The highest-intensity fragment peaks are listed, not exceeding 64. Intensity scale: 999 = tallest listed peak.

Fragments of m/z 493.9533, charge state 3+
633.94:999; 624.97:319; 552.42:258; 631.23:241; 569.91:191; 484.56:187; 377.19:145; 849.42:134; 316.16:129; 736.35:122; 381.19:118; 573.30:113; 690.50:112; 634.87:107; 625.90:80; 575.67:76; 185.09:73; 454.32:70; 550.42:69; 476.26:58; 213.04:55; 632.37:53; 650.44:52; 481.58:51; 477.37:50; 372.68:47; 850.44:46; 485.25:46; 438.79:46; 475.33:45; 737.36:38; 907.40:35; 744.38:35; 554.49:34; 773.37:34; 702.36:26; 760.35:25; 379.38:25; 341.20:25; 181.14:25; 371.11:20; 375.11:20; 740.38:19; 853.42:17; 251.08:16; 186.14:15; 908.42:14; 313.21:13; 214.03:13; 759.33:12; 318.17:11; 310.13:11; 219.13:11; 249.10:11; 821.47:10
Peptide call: R[+6.0201]VDPVYIHLAER[+6.0201]
Confidence: high
Molecular formula: C54[13C]12H106N20O18
Theoretical neutral mass: 1478.8397 Da
Backbone bonds with an ion: 7 of 11
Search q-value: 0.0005
From protein: Acetyl-CoA carboxylase 1 (ACACA, Q13085)
Explained peaks:
- y9++, 552.42
- y5+, 631.23
- b3+, 377.19
- b7+, 849.42
- y5++, 316.16
- b6+, 736.35
- y3+, 381.19
- b5+, 573.30
- y7++, 454.32
- b9++, 550.42
- y4-H2O+, 476.26
- y5+ iso1, 632.37
- y6++, 372.68
- b7+ iso1, 850.44
- b6+ iso1, 737.36
- y7+, 907.40
- y6+, 744.38
- y1+, 181.14
- y7+ iso1, 908.42
- y2+, 310.13

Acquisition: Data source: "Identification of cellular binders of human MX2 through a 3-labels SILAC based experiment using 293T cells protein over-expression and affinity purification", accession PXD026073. The sample material stems from Homo sapiens. Recorded for this sample: strain: 293T; material: cell lysate; extract: streptavidin affinity purification. Cleaved with trypsin. Recorded on LTQ Orbitrap Velos. Fragment tolerance: 0.5 m/z.